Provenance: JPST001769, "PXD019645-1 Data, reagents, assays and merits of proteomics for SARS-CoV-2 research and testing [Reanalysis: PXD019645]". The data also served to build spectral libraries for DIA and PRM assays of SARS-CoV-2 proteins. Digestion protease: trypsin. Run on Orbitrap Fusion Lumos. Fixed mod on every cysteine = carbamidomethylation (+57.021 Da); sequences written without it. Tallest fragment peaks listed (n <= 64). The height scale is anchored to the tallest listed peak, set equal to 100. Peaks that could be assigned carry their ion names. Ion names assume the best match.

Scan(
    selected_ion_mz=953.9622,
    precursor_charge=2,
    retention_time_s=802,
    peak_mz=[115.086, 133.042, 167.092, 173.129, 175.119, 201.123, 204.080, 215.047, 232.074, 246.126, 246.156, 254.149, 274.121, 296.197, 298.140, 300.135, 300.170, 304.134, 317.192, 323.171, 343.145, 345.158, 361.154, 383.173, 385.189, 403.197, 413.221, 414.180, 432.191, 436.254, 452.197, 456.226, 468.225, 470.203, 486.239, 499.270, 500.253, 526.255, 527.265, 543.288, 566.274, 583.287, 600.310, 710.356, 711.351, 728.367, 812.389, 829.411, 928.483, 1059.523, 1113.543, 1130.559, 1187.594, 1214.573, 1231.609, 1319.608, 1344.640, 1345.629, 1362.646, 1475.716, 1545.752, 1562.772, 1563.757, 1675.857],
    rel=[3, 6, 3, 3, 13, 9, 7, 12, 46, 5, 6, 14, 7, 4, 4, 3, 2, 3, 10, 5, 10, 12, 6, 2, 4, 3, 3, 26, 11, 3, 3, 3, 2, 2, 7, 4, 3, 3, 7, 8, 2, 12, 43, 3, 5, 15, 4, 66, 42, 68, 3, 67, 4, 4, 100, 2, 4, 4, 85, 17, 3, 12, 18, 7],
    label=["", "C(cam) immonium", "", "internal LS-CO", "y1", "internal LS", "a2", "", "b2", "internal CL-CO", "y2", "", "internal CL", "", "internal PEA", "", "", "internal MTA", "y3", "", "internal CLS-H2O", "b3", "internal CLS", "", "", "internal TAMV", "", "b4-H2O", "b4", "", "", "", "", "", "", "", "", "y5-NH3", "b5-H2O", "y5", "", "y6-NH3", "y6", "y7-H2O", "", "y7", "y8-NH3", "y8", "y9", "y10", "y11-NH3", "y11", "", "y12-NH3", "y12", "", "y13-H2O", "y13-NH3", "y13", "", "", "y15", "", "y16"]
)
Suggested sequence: ACLSLMTAMVTQGPEAAR
Certainty: 0.99
Molecular formula: C78H135N23O26S3
Precursor mass error: -0.6 ppm
Explained intensity: 85%
Bond coverage: 15 of 17
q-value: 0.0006
Residues the ladder does not order: A1-C2, P14-E15